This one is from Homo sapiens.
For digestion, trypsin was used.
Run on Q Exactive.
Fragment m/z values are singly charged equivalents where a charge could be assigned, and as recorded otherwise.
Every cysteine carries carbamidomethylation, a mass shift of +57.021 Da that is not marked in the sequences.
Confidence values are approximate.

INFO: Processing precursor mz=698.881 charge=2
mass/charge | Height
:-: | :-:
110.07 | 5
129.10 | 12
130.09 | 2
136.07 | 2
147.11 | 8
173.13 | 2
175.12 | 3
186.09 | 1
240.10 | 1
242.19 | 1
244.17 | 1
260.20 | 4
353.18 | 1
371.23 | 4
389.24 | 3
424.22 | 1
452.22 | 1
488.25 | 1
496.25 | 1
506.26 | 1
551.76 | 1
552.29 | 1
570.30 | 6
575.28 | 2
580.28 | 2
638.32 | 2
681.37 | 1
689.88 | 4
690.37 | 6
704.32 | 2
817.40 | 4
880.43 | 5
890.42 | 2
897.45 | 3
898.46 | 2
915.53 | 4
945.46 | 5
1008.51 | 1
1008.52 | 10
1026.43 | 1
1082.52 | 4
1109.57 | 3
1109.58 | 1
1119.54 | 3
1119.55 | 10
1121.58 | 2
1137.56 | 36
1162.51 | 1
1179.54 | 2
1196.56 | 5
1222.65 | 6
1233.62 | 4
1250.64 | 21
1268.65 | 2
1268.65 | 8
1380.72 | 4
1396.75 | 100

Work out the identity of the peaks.
147.11 (y1 +K); 260.20 (y2 +L); 389.24 (y3 +E); 915.53 (y7); 240.10 (b2 +[Gln->pyro-Glu]-QQ); 353.18 (b3 +L); 638.32 (b5 +ER); 880.43 (b7 +QN); 1008.52 (b8 +K); 1137.56 (b9 +E); 1250.64 (b10 +L); 129.10 (y1-H2O); 130.09 (y1-NH3); 242.19 (y2-H2O); 371.23 (y3-H2O); 496.25 (b8-NH3²⁺); 1119.55 (b9-H2O); 1233.62 (b10-NH3); 1109.57 (a9); 1222.65 (a10); 689.88 (precursor-H2O²⁺); 690.37 (precursor-NH3²⁺); 1396.75 (precursor)

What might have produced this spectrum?
[Gln->pyro-Glu]-QQLERQNKELK
Confidence: 99%

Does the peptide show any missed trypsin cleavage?
Missed cleavage count: 2; located after R5 and K8.